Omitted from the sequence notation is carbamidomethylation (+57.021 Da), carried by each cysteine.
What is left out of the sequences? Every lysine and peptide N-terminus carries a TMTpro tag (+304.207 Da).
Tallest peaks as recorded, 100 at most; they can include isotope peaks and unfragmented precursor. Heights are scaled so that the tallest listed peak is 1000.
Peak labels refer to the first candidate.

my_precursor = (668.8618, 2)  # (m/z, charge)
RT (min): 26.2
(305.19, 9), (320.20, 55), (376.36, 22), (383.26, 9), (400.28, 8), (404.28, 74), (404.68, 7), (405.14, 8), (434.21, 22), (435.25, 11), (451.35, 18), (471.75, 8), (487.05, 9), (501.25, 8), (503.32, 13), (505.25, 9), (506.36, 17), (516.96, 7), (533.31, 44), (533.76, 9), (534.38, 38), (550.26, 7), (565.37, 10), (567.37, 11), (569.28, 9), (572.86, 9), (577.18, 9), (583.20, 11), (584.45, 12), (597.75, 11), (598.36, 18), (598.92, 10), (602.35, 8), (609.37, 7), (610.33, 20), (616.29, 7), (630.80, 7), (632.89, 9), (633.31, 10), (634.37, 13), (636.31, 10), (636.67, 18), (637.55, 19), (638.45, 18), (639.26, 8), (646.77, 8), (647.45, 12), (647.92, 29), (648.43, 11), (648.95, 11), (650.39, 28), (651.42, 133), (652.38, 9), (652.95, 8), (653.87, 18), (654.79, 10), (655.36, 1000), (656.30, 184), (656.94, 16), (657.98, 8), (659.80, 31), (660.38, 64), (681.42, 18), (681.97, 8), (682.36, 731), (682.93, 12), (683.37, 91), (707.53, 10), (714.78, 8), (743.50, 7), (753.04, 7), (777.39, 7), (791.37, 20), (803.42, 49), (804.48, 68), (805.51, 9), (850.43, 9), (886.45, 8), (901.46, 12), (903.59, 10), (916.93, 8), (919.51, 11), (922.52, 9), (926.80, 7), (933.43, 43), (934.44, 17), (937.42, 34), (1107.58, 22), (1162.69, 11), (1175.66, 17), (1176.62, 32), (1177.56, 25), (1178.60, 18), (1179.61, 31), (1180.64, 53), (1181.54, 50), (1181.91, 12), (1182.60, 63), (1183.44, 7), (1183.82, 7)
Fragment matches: 655.36 = y6; 933.43 = y8; 404.28 = b1; 682.36 = b3; 937.42 = b6; 376.36 = a1; 659.80 = precursor-18(2+); 656.30 = y6 iso1; 934.44 = y8 iso1
Likeliest peptide: VYDPASPQR
Probability correct: 95%
Other contenders: none found
Mods: only the fixed ones
Chemical formula: C53[13C]7H94N14[15N]2O18
Precursor error: -1.3 ppm
Explained intensity: 56%
Bond coverage: 3 of 8
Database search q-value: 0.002
Species: Homo sapiens

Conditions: Organism(s): Homo sapiens. Conditions of this sample: strain: Ramos; material: cells; extract: streptavidin enrichment of probe-labelled proteins (protein-directed ABPP); method: TMT multiplex, MS3, Orbitrap; multiplexed conditions: DMSO or competitors FWG-1A, FWG-1B, FWG-2A, FWG-2B (50 µM, 3 h) followed by alkyne probes FWG-3A, FWG-3B, FWG-4A, FWG-4B (10 µM, 1 h); fraction: 06. Enzymatic digestion was performed using trypsin. The fragmentation method was CID. MS2 resolution: low (0.5 m/z tolerance).